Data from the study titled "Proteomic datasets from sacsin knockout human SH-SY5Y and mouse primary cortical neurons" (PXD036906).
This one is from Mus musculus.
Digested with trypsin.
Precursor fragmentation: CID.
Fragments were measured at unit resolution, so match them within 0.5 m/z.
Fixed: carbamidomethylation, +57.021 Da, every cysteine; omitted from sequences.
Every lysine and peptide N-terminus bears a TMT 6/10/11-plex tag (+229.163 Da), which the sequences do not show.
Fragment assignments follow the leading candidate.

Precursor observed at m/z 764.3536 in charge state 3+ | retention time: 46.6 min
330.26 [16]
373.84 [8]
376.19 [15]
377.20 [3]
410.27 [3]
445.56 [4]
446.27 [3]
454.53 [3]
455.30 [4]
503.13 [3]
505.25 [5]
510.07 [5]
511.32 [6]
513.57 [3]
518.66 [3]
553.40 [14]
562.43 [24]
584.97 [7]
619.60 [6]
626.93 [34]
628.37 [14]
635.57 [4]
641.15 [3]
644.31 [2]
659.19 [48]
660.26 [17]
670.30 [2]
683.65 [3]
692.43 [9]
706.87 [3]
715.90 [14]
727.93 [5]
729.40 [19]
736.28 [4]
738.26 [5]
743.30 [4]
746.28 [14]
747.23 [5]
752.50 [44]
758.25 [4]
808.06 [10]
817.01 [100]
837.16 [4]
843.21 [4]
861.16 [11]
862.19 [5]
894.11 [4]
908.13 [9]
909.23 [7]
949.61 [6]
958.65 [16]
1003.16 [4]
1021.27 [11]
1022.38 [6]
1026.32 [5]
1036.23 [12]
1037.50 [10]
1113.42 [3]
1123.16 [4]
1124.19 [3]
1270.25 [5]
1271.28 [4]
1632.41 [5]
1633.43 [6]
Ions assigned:
- 376.19: y1 +K
- 505.25: y2 +E
- 659.19: y4 +PG
- 330.26: y4 2+
- 746.28: y5 +S
- 373.84: y5 2+
- 861.16: y6 +D
- 1021.27: y7 +C
- 628.37: y9 2+ +SF
- 692.43: y10 2+ +Q
- 727.93: y11 2+ +A
- 736.28: b4
- 837.16: b5 +T
- 908.13: b6 +A
- 1036.23: b7 +Q
- 1123.16: b8 +S
- 1270.25: b9 +F
- 635.57: b9 2+
- 715.90: b10 2+ +C
- 1632.41: b12 +DS
- 817.01: b12 2+
- 958.65: b15 2+ +PGE
- 641.15: y4-H2O
- 843.21: y6-H2O
- 553.40: b8-H2O 2+
- 626.93: b9-H2O 2+
- 562.43: b8 2+ or y3
- 808.06: b12-H2O 2+ or b12-NH3 2+
- 758.25: precursor-H2O 3+
- 377.20: y1 isotope
- 660.26: y4 isotope
- 747.23: y5 isotope
- 862.19: y6 isotope
- 1022.38: y7 isotope
- 1124.19: b8 isotope
- 1271.28: b9 isotope
Possible sequences:
* SMCQTAQSFCDSPGEK | confident, 99%
Theoretical neutral mass: 2290.0434 Da
Mass error: -1.9 ppm
Cleavages seen: 11 of 15
Source protein: Vacuolar protein sorting-associated protein 51 homolog (Vps51, Q3UVL4)
Protein positions: 500-515
Precursor neutral mass: 2290.039 Da
Order not shown by the fragments: S1-Q4, P13-G14